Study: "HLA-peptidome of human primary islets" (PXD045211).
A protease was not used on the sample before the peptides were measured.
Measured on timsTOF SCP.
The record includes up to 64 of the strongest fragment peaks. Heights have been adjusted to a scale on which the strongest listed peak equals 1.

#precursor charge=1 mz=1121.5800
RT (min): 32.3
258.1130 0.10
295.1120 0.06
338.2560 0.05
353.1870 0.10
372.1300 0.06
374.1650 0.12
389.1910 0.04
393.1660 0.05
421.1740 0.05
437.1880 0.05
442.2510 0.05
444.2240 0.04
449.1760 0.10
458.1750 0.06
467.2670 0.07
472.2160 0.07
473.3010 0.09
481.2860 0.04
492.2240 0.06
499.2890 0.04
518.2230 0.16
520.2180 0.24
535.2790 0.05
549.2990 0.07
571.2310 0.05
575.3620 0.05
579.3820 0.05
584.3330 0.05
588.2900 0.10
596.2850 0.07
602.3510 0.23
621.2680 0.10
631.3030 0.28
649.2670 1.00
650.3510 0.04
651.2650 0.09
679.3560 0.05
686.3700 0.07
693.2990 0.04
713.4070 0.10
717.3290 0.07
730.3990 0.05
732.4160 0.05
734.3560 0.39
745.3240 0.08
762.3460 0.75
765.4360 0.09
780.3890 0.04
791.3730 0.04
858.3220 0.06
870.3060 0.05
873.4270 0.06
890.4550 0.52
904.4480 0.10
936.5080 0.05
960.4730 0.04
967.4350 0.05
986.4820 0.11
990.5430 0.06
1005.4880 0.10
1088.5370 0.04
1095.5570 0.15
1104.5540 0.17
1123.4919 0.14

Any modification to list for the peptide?
No modification to report.

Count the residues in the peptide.
9 amino acid residues.

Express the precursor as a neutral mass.
Multiplying (m/z − 1.00728) by 1 gives a neutral mass of 1120.573 Da.

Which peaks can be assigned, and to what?
y4 at 473.3010 | y5 at 602.3510 | y6 at 730.3990 | y8 at 990.5430 | b4 at 520.2180 | b5 at 649.2670 | b6 at 762.3460 | b7 at 890.4550 | y5-H2O at 584.3330 | y6-NH3 at 713.4070 | b6-NH3 at 745.3240 | b7-NH3 at 873.4270 | b8-H2O at 986.4820 | a4 at 492.2240 | a5 at 621.2680 | a6 at 734.3560 | precursor-NH3 at 1104.5540 | internal QE at 258.1130 | internal YQE at 421.1740 | internal QEIK at 499.2890 | internal PYQE at 518.2230 | internal PYQEI at 631.3030

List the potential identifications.
MPYQEIKNV, probability 98%

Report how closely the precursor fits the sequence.
Theory gives m/z 1121.5660; the error is then +12.5 ppm.

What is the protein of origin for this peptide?
Protein diaphanous homolog 1 (DIAPH1, O60610), residues 869 to 877.

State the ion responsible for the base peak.
That's b5 at m/z 649.2670, in other words the first 5 residues (MPYQE), charge 1+.

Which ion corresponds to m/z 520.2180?
m/z 520.2180 corresponds to b4, i.e. the first 4 residues (MPYQ), charge 1+.